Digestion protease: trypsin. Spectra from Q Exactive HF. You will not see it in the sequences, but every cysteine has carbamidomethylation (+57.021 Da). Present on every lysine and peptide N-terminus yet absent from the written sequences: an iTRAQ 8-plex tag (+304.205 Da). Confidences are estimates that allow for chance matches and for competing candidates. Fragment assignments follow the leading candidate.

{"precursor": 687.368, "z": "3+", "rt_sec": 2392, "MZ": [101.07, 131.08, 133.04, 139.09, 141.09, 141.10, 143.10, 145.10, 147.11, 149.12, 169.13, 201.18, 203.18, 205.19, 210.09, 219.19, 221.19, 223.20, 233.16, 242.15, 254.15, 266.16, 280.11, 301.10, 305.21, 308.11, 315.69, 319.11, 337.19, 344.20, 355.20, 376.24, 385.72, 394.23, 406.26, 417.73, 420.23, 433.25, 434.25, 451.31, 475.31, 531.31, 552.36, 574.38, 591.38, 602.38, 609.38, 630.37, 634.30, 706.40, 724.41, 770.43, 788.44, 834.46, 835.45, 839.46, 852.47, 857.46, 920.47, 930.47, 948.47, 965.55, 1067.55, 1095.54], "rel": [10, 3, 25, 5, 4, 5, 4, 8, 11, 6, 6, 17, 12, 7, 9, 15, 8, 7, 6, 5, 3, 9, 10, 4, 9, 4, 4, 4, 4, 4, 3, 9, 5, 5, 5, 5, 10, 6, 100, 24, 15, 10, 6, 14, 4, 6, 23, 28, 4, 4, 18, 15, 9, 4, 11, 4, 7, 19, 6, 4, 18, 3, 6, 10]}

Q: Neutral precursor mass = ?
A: 2059.082 Da, where the mass equals 3 times (m/z − 1.00728).

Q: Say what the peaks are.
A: 451.31 = y1, 552.36 = y2, 609.38 = y3, 724.41 = y4, 852.47 = y5, 965.55 = y6, 434.25 = b1, 531.31 = b2, 630.37 = b3, 788.44 = b5, 948.47 = b6, 1095.54 = b7, 591.38 = y3-H2O, 706.40 = y4-H2O, 834.46 = y5-H2O, 835.45 = y5-NH3, 417.73 = y5-H2O²⁺, 770.43 = b5-H2O, 930.47 = b6-H2O, 406.26 = a1, 602.38 = a3, 920.47 = a6, 1067.55 = a7, 242.15 = int(LQ), 254.15 = int(PVG), 280.11 = int(CF-CO), 301.10 = int(GTC-H2O), 308.11 = int(CF), 319.11 = int(GTC), 355.20 = int(PVGT), 101.07 = Q immonium, 133.04 = C(cam) immonium, 305.21 = intact tag

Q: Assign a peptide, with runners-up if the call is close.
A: EPVGTCFLQDGTK
Match confidence: very high

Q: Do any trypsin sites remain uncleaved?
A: There are none.

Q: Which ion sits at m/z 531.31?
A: Identity of m/z 531.31: b2 - the first 2 residues (EP), charge 1+.